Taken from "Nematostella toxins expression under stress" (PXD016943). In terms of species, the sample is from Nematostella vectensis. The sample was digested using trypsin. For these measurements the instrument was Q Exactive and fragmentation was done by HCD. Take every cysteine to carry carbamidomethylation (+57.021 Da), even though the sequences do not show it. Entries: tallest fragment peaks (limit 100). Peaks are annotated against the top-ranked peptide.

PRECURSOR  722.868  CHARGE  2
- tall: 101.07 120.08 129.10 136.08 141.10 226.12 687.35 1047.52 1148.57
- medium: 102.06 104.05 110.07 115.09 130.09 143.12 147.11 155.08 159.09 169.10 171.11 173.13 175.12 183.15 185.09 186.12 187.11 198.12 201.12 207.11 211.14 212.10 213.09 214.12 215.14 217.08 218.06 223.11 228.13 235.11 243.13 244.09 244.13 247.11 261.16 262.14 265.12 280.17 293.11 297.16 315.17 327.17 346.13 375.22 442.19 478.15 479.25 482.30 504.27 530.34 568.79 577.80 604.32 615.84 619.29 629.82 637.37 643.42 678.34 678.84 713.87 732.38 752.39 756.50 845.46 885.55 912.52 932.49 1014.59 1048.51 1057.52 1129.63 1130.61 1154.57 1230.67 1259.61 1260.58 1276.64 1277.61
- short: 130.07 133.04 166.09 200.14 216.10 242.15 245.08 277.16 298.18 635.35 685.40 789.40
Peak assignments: {"immonium Q": 101.07, "immonium E": 102.06, "y1-H2O": 129.10, "y1-NH3": 130.09, "a2": 141.10, "y1": 147.11, "b2": 169.10, "y2-H2O": 244.13, "y2": 262.14, "b3": 297.16, "int. PQT": 327.17, "y3": 375.22, "int. PQTD": 442.19, "y4": 504.27, "y5": 619.29, "y11-H2O²⁺": 629.82, "y12-H2O²⁺": 678.34, "y12-NH3²⁺": 678.84, "y12²⁺": 687.35, "y6": 732.38, "y7": 845.46, "y8": 932.49, "y9": 1047.52, "y10": 1148.57, "y11-NH3": 1259.61, "y11": 1276.64}
Match: APQTDSLIDELDK
Chance of being right: 99%
Modified residues: none
Molecular formula: C61H101N15O25
Calculated monoisotopic mass: 1443.7093 Da
Share of listed intensity explained: 39%
Bonds covered: 12 of 12
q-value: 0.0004
Organism: Nematostella vectensis
Peptide ends: one end was not made by the enzyme
Stretches of unproven order: none